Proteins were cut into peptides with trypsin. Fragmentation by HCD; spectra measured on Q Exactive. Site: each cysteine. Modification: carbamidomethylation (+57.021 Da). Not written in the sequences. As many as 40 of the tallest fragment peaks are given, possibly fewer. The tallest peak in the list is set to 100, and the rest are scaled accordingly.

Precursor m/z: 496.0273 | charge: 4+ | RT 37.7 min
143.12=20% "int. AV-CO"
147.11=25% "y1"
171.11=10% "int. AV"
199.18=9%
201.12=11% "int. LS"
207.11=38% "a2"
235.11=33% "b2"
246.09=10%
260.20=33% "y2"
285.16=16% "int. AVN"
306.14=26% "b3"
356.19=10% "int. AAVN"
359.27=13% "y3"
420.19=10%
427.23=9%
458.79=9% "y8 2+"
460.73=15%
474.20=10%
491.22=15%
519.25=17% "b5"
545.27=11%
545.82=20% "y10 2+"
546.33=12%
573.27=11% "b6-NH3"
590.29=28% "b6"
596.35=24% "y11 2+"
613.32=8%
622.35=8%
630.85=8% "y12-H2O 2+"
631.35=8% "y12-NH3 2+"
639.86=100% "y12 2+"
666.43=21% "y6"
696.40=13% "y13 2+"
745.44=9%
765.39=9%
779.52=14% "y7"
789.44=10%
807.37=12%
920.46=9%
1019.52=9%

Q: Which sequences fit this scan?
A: YAAVNALSTSSHLGHIVLK (confidence 0.99)

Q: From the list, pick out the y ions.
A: y1, y2, y3, y6, y7, y8, y10, y11, y12 and y13.

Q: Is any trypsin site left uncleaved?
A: Missed sites: 0.